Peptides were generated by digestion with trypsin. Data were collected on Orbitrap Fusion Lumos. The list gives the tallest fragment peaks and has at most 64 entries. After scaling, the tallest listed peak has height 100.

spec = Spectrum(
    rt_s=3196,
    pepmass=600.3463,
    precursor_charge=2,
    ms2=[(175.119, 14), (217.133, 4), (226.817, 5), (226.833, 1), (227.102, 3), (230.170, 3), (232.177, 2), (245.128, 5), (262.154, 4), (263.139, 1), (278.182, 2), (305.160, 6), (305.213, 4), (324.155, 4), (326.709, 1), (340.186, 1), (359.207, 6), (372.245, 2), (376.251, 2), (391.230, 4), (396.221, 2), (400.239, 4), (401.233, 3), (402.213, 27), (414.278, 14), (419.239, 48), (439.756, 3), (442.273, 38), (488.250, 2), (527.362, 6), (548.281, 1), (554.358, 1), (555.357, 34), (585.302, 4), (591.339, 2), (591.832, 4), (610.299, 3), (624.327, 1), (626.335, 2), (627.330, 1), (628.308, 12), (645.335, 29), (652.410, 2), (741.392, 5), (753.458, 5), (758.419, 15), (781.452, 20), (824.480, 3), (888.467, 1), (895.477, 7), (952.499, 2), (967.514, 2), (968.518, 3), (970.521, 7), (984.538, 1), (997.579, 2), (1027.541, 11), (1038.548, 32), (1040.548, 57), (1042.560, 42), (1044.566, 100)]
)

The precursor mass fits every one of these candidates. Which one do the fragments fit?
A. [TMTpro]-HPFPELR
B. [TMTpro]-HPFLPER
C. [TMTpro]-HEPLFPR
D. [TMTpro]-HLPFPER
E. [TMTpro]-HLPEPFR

Candidate E. Per candidate, the matched b and y ions number 3 for A, 4 for B, 6 for C, 8 for D and 11 for E.

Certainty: 99%
Ions assigned: 175.119 -> y_1; 419.239 -> y_3; 548.281 -> y_4; 645.335 -> y_5; 758.419 -> y_6; 442.273 -> b_1; 555.357 -> b_2; 652.410 -> b_3; 781.452 -> b_4; 391.230 -> b_4^2; 439.756 -> b_5^2; 305.160 -> y_2-NH3; 402.213 -> y_3-NH3; 627.330 -> y_5-H2O; 628.308 -> y_5-NH3; 741.392 -> y_6-NH3; 414.278 -> a_1; 527.362 -> a_2; 753.458 -> a_4; 591.339 -> p-H2O^2; 591.832 -> p-NH3^2; 217.133 -> PF-CO internal; 227.102 -> PE internal; 245.128 -> PF internal; 324.155 -> PEP internal; 340.186 -> LPE internal; 305.213 -> whole tag